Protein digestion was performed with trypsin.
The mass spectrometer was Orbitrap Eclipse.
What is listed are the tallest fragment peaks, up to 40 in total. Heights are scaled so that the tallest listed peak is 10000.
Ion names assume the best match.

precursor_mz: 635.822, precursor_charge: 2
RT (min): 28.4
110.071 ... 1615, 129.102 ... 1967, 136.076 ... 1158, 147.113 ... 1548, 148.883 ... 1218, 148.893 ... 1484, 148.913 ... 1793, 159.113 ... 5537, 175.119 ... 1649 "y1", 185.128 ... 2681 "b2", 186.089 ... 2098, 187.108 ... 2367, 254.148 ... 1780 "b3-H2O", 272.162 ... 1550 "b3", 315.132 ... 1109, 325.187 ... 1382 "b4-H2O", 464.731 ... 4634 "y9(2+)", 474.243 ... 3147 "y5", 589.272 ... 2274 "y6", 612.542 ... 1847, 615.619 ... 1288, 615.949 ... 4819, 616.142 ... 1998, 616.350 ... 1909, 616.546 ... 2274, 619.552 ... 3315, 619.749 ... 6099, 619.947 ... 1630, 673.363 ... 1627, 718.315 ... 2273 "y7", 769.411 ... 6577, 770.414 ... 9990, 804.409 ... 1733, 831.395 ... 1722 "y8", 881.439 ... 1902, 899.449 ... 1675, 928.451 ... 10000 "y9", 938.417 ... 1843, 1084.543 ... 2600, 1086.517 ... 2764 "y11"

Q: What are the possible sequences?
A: LASAPLEDGNAGR (0.99)

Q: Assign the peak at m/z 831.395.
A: The signal at m/z 831.395 corresponds to y8, namely the last 8 residues (LEDGNAGR), charge 1+.

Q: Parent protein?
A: Sec7 domain-containing protein (TGME49_266830, S8EVZ6), residues 3403 to 3415.